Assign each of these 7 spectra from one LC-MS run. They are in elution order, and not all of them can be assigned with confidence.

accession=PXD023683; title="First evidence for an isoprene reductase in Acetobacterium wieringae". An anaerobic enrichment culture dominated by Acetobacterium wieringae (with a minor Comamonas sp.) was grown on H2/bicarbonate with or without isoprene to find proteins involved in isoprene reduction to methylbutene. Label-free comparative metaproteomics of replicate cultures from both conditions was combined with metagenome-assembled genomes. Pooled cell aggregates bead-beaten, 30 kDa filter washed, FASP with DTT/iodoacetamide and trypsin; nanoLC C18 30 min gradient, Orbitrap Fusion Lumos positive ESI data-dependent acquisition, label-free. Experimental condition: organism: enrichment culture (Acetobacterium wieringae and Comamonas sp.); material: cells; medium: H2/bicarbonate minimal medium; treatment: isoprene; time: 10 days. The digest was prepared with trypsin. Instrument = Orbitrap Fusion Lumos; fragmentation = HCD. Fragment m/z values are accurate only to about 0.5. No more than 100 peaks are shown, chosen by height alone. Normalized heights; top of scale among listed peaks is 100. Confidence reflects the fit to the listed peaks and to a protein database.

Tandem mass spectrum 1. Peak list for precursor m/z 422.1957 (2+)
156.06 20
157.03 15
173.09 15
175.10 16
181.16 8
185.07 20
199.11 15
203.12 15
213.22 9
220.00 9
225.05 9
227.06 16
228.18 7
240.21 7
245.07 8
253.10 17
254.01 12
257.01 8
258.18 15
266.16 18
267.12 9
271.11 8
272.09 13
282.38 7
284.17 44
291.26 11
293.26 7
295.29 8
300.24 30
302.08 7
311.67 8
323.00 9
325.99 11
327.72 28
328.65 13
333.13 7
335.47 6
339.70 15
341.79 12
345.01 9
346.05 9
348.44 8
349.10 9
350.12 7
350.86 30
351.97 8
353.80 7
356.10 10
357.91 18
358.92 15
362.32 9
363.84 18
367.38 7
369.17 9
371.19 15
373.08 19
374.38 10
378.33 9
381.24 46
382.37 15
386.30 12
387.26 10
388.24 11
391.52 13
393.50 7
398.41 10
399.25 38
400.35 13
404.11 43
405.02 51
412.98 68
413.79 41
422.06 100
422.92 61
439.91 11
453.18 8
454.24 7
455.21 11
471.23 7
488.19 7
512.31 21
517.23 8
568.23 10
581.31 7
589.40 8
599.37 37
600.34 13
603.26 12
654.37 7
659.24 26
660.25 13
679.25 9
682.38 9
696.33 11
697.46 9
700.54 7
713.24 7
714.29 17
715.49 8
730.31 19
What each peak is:
mz,ion
284.17,y2
399.25,y3
512.31,y4
599.37,y5
300.24,y5(2+)
714.29,y6
245.07,b2
266.16,y2-H2O
227.06,b2-H2O
679.25,b6-H2O
412.98,p-H2O(2+)
400.35,y3 iso1
600.34,y5 iso1
715.49,y6 iso1
ID: EDSLDHK
Confidence: 85%
PTMs: none; Monoisotopic mass: 842.3770 Da; Bond coverage: 5 of 6

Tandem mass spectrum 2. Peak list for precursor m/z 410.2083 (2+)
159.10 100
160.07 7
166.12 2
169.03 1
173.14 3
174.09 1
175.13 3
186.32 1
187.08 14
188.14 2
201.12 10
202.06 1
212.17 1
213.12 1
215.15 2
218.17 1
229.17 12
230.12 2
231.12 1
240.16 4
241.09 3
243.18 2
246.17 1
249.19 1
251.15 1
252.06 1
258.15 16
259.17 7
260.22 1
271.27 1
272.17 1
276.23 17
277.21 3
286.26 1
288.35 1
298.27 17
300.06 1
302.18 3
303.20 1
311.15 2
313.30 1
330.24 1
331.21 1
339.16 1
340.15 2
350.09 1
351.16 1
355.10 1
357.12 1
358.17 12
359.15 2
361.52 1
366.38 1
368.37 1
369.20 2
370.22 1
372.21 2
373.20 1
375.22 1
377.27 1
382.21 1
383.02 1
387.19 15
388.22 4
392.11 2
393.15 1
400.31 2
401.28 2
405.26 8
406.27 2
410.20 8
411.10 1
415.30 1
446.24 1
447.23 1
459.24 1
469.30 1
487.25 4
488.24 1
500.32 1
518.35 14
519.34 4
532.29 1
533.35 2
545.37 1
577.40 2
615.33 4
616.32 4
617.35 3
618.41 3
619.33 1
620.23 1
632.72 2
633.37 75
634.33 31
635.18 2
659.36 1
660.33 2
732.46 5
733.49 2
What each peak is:
mz,ion
276.23,y2
405.26,y3
518.35,y4
633.37,y5
732.46,y6
187.08,b2
302.18,b3
258.15,y2-H2O
387.19,y3-H2O
615.33,y5-H2O
616.32,y5-NH3
159.10,a2
401.28,p-H2O(2+)
406.27,y3 iso1
519.34,y4 iso1
634.33,y5 iso1
733.49,y6 iso1
ID: SVDLEEK
Confidence: 80%

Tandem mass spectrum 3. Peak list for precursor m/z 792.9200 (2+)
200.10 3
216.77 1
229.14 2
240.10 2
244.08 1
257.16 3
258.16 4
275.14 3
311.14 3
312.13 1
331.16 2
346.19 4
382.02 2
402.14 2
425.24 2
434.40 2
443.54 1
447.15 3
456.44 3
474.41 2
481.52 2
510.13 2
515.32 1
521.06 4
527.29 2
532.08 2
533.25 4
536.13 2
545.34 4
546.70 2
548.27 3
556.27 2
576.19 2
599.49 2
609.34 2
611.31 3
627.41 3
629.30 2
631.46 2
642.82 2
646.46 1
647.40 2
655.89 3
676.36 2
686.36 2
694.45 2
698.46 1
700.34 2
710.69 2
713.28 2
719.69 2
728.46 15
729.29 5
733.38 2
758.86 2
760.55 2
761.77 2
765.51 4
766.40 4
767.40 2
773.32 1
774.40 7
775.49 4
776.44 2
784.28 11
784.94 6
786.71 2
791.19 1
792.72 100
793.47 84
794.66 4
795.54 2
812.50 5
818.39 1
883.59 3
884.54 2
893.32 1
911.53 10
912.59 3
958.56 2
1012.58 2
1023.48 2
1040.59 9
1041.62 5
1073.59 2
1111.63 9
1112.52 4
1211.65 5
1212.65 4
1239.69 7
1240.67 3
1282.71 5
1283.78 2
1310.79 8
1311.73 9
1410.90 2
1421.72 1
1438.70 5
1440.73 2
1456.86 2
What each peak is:
mz,ion
275.14,y2
346.19,y3
474.41,y4
545.34,y5
773.32,y7
958.56,y9
1073.59,y10
728.46,y13(2+)
627.41,b5
698.46,b6
812.50,b7
911.53,b8
1040.59,b9
1111.63,b10
1239.69,b11
1310.79,b12
1438.70,b13
257.16,y2-H2O
258.16,y2-NH3
527.29,y5-H2O
609.34,b5-H2O
1421.72,b13-NH3
599.49,a5
883.59,a8
784.28,p-H2O(2+)
912.59,b8 iso1
1041.62,b9 iso1
1112.52,b10 iso1
1240.67,b11 iso1
ID: EIIRDANVEAQAQK
Confidence: 99%
PTMs: none; Monoisotopic mass: 1583.8267 Da; Bond coverage: 11 of 13

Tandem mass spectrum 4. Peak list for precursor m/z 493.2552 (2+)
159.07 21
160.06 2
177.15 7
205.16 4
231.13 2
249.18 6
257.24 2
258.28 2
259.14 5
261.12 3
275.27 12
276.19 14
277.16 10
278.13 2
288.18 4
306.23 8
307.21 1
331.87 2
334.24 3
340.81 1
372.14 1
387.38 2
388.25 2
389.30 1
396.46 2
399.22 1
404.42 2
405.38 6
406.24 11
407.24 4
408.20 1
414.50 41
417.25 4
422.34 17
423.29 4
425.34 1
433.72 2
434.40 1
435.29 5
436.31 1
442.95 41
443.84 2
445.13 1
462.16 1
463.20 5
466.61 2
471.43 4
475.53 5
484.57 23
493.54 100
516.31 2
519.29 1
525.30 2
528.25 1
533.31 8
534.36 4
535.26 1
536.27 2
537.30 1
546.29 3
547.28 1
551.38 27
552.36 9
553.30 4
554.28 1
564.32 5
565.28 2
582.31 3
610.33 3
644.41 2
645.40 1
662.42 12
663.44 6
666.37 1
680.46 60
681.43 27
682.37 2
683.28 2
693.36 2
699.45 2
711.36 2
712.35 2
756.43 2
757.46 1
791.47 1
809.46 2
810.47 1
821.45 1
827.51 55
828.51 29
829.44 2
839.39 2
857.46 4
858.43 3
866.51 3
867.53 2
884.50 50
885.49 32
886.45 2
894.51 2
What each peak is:
mz,ion
275.27,y2
422.34,y3
551.38,y4
276.19,y4(2+)
680.46,y5
827.51,y6
414.50,y6(2+)
884.50,y7
442.95,y7(2+)
159.07,b2
306.23,b3
435.29,b4
564.32,b5
711.36,b6
839.39,b7
257.24,y2-H2O
533.31,y4-H2O
662.42,y5-H2O
809.46,y6-H2O
866.51,y7-H2O
288.18,b3-H2O
417.25,b4-H2O
546.29,b5-H2O
693.36,b6-H2O
821.45,b7-H2O
484.57,p-H2O(2+)
423.29,y3 iso1
436.31,b4 iso1
547.28,b5-H2O iso1
552.36,y4 iso1
565.28,b5 iso1
681.43,y5 iso1
828.51,y6 iso1
885.49,y7 iso1
ID: TGFEEFKK
Confidence: 95%
PTMs: none; Monoisotopic mass: 984.4916 Da; Bond coverage: 7 of 7

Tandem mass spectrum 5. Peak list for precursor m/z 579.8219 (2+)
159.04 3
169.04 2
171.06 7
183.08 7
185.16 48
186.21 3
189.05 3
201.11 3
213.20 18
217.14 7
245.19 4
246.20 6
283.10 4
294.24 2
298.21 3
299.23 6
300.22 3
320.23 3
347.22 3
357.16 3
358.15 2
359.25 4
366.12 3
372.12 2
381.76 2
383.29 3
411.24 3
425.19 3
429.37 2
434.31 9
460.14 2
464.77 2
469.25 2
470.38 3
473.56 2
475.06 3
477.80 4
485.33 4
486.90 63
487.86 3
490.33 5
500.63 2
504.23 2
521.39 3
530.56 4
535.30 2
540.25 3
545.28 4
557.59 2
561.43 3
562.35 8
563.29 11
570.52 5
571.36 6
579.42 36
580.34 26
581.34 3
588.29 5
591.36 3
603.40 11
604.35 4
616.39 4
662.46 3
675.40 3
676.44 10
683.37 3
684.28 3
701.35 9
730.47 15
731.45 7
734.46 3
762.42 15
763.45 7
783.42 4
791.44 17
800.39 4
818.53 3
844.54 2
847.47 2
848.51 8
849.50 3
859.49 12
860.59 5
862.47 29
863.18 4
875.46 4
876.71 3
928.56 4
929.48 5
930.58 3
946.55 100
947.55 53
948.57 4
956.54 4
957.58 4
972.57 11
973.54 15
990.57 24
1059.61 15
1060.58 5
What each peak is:
mz,ion
246.20,y2
359.25,y3
616.39,y5
730.47,y6
859.49,y7
946.55,y8
1059.61,y9
213.20,b2
429.37,b4
800.39,b7
470.38,y4-NH3
928.56,y8-H2O
929.48,y8-NH3
411.24,b4-H2O
783.42,b7-NH3
185.16,a2
731.45,y6 iso1
860.59,y7 iso1
930.58,y8-NH3 iso1
947.55,y8 iso1
1060.58,y9 iso1
ID: VLSENEQLVK
Confidence: 99%
PTMs: none; Monoisotopic mass: 1157.6292 Da; Bond coverage: 7 of 9

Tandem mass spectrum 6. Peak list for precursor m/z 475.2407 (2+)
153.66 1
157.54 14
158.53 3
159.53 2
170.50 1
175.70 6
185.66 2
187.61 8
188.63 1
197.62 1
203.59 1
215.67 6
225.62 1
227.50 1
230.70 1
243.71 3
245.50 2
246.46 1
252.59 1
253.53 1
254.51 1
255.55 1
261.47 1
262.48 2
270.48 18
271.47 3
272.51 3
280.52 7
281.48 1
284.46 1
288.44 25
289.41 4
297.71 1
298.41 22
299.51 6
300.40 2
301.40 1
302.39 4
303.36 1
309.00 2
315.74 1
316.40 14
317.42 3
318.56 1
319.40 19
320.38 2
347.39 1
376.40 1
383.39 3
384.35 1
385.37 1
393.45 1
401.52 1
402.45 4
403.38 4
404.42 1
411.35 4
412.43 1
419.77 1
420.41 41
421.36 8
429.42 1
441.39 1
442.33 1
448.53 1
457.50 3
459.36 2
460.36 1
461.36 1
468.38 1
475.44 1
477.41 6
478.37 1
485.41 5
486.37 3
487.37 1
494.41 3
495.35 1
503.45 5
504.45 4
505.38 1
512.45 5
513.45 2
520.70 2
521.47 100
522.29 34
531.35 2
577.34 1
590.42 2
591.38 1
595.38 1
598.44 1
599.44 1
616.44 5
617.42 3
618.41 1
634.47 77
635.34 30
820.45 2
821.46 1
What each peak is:
mz,ion
319.40,y3
420.41,y4
521.47,y5
634.47,y6
316.40,b2
302.39,y3-NH3
403.38,y4-NH3
503.45,y5-H2O
616.44,y6-H2O
298.41,b2-H2O
411.35,b3-H2O
512.45,b4-H2O
288.44,a2
404.42,y4-NH3 iso1
412.43,b3-H2O iso1
421.36,y4 iso1
513.45,b4-H2O iso1
522.29,y5 iso1
635.34,y6 iso1
ID: EWITTGSR
Confidence: 98%
PTMs: none; Monoisotopic mass: 948.4665 Da; Bond coverage: 4 of 7

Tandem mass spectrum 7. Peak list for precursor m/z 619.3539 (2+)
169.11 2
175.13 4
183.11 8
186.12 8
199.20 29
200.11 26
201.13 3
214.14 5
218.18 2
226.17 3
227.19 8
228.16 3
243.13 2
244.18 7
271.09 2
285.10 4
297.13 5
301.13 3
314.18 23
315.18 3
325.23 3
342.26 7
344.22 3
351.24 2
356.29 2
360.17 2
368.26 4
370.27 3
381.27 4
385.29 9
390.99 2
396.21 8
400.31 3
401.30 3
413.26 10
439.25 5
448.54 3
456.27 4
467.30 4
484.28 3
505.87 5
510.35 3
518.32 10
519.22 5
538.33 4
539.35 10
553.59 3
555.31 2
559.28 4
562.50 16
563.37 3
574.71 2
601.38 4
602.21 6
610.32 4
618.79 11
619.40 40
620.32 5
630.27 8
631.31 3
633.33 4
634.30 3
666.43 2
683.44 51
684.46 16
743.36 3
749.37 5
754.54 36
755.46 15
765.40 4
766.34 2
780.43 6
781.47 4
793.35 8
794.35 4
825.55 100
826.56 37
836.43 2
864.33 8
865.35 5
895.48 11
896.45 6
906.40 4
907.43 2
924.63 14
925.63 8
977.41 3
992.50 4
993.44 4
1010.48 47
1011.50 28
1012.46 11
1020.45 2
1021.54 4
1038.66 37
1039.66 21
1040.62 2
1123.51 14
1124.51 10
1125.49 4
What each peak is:
mz,ion
175.13,y1
683.44,y6
754.54,y7
825.55,y8
924.63,y9
1038.66,y10
200.11,b2
314.18,b3
413.26,b4
484.28,b5
555.31,b6
765.40,b8
666.43,y6-NH3
183.11,b2-NH3
297.13,b3-NH3
396.21,b4-NH3
467.30,b5-NH3
538.33,b6-NH3
385.29,a4
684.46,y6 iso1
755.46,y7 iso1
826.56,y8 iso1
925.63,y9 iso1
1039.66,y10 iso1
ID: AQNVAAPINAIR
Confidence: 98%
PTMs: none; Monoisotopic mass: 1236.6939 Da; Bond coverage: 7 of 11